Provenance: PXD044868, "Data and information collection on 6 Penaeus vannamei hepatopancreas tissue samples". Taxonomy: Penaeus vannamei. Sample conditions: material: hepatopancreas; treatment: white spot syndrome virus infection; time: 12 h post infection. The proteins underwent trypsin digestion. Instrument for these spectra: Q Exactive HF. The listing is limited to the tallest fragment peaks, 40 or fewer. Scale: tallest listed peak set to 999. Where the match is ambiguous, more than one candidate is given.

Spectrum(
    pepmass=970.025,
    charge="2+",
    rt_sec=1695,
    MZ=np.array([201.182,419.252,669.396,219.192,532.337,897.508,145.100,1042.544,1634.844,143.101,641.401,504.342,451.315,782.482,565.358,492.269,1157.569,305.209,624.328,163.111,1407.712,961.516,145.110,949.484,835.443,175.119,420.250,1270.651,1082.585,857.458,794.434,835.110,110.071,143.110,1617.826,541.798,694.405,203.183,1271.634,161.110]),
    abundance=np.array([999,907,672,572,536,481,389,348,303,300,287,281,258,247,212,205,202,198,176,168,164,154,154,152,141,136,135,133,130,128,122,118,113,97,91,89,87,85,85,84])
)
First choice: [iTRAQ8plex]-NLHIDGQYENK[iTRAQ8plex] (very strong)
Modified residues: an iTRAQ 8-plex tag on the N-terminus and an iTRAQ 8-plex tag on K11; Calculated monoisotopic mass: 1938.0420 Da; Bond coverage: 9 of 10; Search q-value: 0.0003
Labelled peaks: b1 at 419.252; b3 at 669.396; b2 at 532.337; b5 at 897.508; y6 at 1042.544; a3 at 641.401; a2 at 504.342; y1 at 451.315; b4 at 782.482; y2 at 565.358; y7 at 1157.569; cleaved tag at 305.209; y9 at 1407.712; p-NH3(2+) at 961.516; y8 at 1270.651; b7 at 1082.585; y4 at 857.458; Imm-H at 110.071; b7(2+) at 541.798; y3 at 694.405